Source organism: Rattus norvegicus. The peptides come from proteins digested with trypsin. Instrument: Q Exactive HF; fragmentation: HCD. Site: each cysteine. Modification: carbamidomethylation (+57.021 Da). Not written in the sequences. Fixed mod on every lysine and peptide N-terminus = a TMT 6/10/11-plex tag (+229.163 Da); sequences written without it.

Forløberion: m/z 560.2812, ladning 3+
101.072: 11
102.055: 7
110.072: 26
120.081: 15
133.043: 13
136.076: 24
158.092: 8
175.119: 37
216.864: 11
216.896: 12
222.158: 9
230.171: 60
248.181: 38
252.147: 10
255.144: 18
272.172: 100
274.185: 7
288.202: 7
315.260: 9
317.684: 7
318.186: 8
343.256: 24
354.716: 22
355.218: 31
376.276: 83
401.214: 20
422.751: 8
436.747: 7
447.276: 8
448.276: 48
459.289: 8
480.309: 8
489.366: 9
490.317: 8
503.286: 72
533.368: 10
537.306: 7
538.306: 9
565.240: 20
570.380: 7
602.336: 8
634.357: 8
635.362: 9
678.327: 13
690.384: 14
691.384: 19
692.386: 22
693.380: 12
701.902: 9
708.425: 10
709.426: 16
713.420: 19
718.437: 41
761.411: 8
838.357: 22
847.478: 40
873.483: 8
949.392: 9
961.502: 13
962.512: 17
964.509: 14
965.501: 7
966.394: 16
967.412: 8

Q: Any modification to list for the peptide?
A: No, there is none to report.

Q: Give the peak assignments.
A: 101.072: imm. Q, 102.055: imm. E, 133.043: imm. C(cam), 158.092: y_1-NH3, 175.119: y_1, 230.171: tag ion, 315.260: a_1, 343.256: b_1, 503.286: b_2, 565.240: y_4, 678.327: y_5, 713.420: b_4, 838.357: y_6, 949.392: y_7-NH3

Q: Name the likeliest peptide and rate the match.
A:
1. ICPLQCICTER 99%

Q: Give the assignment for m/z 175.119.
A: Peak m/z 175.119 -> y_1: the last residue (R), charge 1+.

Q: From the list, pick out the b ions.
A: b1, b2 and b4.

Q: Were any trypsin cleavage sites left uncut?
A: No missed sites.